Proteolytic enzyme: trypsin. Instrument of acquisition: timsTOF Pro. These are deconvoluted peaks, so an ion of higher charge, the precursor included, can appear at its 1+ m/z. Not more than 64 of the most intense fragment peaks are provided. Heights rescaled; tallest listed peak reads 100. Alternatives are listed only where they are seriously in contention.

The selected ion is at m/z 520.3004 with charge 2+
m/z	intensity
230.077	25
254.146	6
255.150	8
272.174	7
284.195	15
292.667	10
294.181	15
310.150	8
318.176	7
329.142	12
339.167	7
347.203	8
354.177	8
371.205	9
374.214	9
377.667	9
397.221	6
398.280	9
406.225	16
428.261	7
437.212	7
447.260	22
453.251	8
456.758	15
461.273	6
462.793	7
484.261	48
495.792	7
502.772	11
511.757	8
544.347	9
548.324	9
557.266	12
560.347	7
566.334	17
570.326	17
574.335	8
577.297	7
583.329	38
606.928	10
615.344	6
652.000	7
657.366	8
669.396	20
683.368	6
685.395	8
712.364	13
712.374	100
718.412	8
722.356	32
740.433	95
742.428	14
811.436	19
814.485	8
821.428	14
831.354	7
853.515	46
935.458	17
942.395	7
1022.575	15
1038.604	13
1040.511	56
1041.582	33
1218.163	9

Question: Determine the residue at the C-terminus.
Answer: The residue is lysine (K).

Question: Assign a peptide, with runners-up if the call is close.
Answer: WLAVLYFK - near certain, 99%

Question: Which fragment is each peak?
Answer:
272.174,a2
284.195,LAV internal
294.181,y2
371.205,b3
447.260,AVLY internal
570.326,y4
669.396,y5
740.433,y6
853.515,y7

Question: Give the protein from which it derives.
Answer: Importin-11 (Ipo11, Q8K2V6), residues 60 to 67.

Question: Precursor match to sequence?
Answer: Calculated m/z: 520.3024; error: -3.8 ppm.

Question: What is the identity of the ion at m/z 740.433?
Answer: mz=740.433; ion=y6; description=the last 6 residues (AVLYFK), charge 1+